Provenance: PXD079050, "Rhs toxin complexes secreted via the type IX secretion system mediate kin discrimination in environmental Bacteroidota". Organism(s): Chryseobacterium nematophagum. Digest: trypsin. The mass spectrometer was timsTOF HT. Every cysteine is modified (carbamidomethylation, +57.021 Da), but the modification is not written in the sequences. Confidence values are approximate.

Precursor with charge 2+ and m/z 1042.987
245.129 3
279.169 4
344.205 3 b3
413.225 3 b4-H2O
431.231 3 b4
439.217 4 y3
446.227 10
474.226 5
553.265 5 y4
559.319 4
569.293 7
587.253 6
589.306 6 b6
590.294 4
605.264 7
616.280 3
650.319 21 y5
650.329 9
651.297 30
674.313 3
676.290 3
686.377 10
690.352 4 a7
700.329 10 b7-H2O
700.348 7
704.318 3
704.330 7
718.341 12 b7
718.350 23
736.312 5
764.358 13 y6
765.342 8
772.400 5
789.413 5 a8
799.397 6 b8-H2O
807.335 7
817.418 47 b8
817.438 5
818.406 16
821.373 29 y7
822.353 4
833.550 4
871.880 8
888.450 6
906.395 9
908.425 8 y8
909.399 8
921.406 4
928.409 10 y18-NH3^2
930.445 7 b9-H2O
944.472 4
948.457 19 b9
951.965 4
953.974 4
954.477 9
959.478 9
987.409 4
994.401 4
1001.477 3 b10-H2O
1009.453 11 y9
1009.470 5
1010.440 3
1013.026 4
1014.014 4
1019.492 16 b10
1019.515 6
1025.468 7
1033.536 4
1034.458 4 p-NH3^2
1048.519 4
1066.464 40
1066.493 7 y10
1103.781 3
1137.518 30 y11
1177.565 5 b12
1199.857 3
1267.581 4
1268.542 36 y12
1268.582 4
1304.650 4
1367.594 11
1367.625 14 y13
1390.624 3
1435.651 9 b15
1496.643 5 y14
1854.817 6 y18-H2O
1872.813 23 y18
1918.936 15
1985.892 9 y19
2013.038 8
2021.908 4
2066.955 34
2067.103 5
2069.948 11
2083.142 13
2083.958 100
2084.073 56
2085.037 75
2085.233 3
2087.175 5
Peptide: VIMSGTEVMAGTSGNPNYEK
Assignment confidence: high
Other contenders: none close
Elemental formula: C87H141N23O32S2
Calculated mass: 2083.9554 Da
Explained intensity: 36%
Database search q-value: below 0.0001
Neutral mass: 2083.959 Da
Residues the ladder does not order: G5-T6, Y18-K20